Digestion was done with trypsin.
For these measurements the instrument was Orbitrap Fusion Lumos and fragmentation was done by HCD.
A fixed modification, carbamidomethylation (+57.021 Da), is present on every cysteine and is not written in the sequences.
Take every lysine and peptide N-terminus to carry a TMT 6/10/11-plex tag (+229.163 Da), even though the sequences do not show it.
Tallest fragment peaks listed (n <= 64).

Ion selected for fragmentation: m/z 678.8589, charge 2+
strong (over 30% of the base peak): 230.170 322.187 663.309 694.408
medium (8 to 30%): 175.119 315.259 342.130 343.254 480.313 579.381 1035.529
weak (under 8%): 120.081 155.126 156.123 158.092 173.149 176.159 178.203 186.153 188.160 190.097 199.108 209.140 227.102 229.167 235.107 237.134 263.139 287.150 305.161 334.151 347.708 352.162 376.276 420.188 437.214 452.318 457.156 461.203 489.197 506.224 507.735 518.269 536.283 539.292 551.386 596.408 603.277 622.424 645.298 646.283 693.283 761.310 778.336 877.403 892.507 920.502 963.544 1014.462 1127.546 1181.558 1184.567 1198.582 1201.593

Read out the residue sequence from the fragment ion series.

The precursor m/z of 678.8589 at charge 2+ translates to a neutral mass of 1355.703 Da.

y ions: C-terminus first, starting mass water plus a proton (19.018):
y1 175.119: +156.101 = R
y2 322.187: +147.068 = F
y3 437.214: +115.027 = a mass that would fit D
y5 663.309: +226.095 = maybe E + P; order not shown
y6 778.336: +115.027 = D
y7 877.403: +99.067 = V
y8 1014.462: +137.059 = H
Gap from the last y ion to MH+: 342.25 = L/I with the terminal +229.16

Series: b; read from: N-terminus; start: a proton (1.007):
b1 343.254: +342.247 = L/I with the terminal +229.16
b2 480.313: +137.059 = H
b3 579.381: +99.068 = V
b4 694.408: +115.027 = D
b6 920.502: +226.094 = maybe E + P; order not shown
b7 1035.529: +115.027 = a mass that would fit D
Going from the last b ion to the whole peptide (MH+ minus water): 303.17 = maybe F + R; order not shown

What the steps support is LHVD<226.094><115.027>FR; they leave the rest open. Mass does not tell L from I, so L stands for either.

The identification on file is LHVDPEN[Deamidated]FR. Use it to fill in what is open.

PE weighs 226.095, for the gap of 226.094.
N[Deamidated] weighs 115.027, for the gap of 115.027.
Whole peptide: calculated 1355.704 Da, measured 1355.703.

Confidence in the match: 99%
What each peak is:
120.081 F immonium
158.092 y1-NH3
175.119 y1
199.108 internal PE-CO
209.140 internal HV-CO
227.102 internal PE
230.170 cleaved tag
237.134 internal HV
305.161 y2-NH3
315.259 a1
322.187 y2
342.130 internal DPE
343.254 b1
347.708 b4++
352.162 internal HVD
420.188 y3-NH3
437.214 y3
452.318 a2
457.156 internal DPEN[Deamidated]
480.313 b2
489.197 internal PEN[Deamidated]F
507.735 y8++
518.269 b7++
551.386 a3
579.381 b3
645.298 y5-H2O
646.283 y5-NH3
663.309 y5
694.408 b4
761.310 y6-NH3
778.336 y6
877.403 y7
892.507 a6
920.502 b6
1014.462 y8
1035.529 b7